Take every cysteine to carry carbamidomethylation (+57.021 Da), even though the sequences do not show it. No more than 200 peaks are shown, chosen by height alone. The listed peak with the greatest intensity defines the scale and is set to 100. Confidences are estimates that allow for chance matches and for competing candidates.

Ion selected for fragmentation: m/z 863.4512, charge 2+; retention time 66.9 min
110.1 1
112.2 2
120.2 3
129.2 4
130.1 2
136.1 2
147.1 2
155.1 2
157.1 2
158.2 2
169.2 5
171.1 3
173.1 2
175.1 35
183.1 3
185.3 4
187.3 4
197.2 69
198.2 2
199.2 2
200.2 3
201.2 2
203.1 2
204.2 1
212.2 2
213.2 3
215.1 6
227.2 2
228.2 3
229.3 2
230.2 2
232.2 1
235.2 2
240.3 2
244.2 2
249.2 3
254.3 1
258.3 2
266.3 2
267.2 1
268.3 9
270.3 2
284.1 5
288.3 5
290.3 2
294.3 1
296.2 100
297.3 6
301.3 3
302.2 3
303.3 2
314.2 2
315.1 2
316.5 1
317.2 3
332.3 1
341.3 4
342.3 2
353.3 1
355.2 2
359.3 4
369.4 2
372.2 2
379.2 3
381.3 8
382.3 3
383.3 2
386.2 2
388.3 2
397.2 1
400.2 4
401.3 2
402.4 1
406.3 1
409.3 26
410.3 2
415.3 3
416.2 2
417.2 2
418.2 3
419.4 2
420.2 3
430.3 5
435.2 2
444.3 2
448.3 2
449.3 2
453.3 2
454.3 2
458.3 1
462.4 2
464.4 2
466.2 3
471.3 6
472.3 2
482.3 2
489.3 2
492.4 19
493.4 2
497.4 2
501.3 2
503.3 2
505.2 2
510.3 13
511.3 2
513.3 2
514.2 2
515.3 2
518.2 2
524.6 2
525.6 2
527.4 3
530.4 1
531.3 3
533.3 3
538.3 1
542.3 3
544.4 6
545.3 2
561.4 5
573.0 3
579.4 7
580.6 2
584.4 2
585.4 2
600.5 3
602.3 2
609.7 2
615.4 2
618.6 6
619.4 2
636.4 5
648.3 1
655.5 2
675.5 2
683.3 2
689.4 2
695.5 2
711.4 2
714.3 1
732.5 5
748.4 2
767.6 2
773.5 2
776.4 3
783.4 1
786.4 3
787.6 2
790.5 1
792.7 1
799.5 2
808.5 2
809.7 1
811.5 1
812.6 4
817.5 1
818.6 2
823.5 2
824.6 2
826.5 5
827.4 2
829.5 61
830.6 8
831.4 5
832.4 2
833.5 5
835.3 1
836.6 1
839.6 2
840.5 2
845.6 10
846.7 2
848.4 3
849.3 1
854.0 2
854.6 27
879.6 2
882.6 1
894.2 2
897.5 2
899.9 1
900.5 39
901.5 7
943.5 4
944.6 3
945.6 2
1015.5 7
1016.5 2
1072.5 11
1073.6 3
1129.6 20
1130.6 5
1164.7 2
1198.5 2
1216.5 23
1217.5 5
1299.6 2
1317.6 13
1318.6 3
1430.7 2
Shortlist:
1. (+26.02)-IGVLTSGGDAPGMNAAIR (90%)
Modified residues: an acetaldehyde adduct on the N-terminus; Calculated mass: 1724.8880 Da; Intensity explained: 63%; Backbone bonds with an ion: 16 of 17; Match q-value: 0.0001; Precursor neutral mass: 1724.888 Da
Peak labels: 175.1 y1; 288.3 y2; 359.3 y3; 430.3 y4; 544.4 y5; 675.5 y6; 732.5 y7; 829.5 y8; 900.5 y9; 1015.5 y10; 1072.5 y11; 1129.6 y12; 1216.5 y13; 1317.6 y14; 197.2 b2; 296.2 b3; 409.3 b4; 510.3 b5; 711.4 b8; 826.5 b9; 157.1 y1-H2O; 270.3 y2-H2O; 341.3 y3-H2O; 1299.6 y14-H2O; 492.4 b5-H2O; 579.4 b6-H2O; 636.4 b7-H2O; 808.5 b9-H2O; 169.2 a2; 268.3 a3; 381.3 a4; 854.6 parent-H2O^2; 410.3 b4 M+1; 493.4 b5-H2O M+1; 511.3 b5 M+1; 545.3 y5 M+1; 809.7 b9-H2O M+1; 827.4 b9 M+1; 830.6 y8 M+1; 901.5 y9 M+1; 1016.5 y10 M+1; 1073.6 y11 M+1; 1130.6 y12 M+1; 1217.5 y13 M+1; 1318.6 y14 M+1

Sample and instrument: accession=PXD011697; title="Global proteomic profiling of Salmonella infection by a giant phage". The biological source of the sample is Salmonella phage SPN3US. Experimental condition: material: cells; medium: M9CA medium with glucose. Digestion of the proteins employed trypsin. Data were collected on Orbitrap Fusion Lumos. Low-resolution MS/MS; allow 0.5 m/z on fragment masses.